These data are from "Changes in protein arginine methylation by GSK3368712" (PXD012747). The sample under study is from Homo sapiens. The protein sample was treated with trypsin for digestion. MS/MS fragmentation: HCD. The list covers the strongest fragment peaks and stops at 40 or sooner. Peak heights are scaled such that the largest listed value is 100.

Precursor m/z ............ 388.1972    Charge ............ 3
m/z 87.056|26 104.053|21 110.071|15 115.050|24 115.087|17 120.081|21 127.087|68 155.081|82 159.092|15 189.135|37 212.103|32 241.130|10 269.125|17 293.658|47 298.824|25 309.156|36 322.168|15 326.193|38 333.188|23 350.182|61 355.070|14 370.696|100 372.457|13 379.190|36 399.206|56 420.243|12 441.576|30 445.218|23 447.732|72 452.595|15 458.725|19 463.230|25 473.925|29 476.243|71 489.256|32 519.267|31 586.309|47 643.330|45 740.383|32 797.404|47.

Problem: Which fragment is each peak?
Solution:
y1: 189.14
y2: 326.19
y3: 489.26
y4: 586.31
y4++: 293.66
y5: 643.33
y5++: 322.17
y6: 740.38
y6++: 370.70
y7: 797.40
y7++: 399.21
y8++: 447.73
y9++: 476.24
y10+++: 350.18
b2: 115.05
b3: 212.10
b4: 269.13
a2: 87.06
a4: 241.13
internal GP-CO: 127.09
internal GP: 155.08
internal GPGP: 309.16
internal PGPGPG: 463.23
imm. H: 110.07

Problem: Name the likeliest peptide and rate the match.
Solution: GGPGPGPGPYHR(me)
How sure: 0.99
Other candidates: -